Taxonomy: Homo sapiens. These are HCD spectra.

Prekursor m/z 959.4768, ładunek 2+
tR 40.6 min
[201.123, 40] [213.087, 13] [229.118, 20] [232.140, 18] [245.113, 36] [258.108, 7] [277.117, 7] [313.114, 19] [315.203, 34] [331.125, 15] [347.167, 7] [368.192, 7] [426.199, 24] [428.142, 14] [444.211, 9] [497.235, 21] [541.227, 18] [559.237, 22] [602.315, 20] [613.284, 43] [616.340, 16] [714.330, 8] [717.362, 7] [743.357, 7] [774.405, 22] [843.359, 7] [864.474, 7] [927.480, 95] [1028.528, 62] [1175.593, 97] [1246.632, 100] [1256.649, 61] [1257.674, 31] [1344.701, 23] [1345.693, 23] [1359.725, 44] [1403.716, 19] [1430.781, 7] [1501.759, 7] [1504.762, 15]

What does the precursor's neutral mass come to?
In daltons, 1916.939, from (m/z − 1.00728) × 2.

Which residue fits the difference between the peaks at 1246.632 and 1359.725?
Gap 113.093: leucine or isoleucine (L/I), residue mass 113.084.

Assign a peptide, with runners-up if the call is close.
DISN[Deamidated]GALAFTPLDTADPAK
Estimated confidence: 0.99

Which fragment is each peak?
y3+ 315.203 | y6+ 602.315 | y9+ 927.480 | y10+ 1028.528 | y11+ 1175.593 | y12+ 1246.632 | y13+ 1359.725 | b2+ 229.118 | b6+ 559.237 | b8+ 743.357 | b6-H2O+ 541.227 | a2+ 201.123 | int DP 213.087 | int SN[Deamidated]GA 331.125 | int PLDTAD 613.284

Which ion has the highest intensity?
m/z 1246.632 corresponds to y12+, i.e. the last 12 residues (AFTPLDTADPAK), charge 1+.